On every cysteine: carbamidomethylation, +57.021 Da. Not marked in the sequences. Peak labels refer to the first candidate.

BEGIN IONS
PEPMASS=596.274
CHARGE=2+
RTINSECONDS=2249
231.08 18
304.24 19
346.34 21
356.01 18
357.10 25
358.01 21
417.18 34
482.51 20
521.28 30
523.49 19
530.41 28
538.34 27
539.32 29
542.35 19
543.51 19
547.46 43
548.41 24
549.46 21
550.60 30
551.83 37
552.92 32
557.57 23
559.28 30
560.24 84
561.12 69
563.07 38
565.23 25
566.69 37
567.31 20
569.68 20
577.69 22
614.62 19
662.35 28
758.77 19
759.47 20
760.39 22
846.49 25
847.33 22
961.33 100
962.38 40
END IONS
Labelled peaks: y2+ +ER at 304.24, y3+ +L at 417.18, y4+ +L at 530.41, y6+ +DN at 759.47, y7+ +S at 846.49, y8+ +D at 961.33, b2+ +TE at 231.08, b3+ +D at 346.34, b6+ +SDN at 662.35, y8+ 13C at 962.38
Rank 1: TEDSDNLLER (0.99)
Molecular formula: C47H78N14O22 | Bond coverage: 6 of 9 | Protein's organism: Pseudomonas putida | Neutral mass: 1190.533 Da | Stretches of unproven order: T1-E2, D5-N6, E9-R10

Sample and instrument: The specimen is from Pseudomonas putida KT2440. Proteolytic enzyme: trypsin. Instrument: LTQ Orbitrap Velos (fragmentation by CID). Fragment tolerance: 0.5 m/z.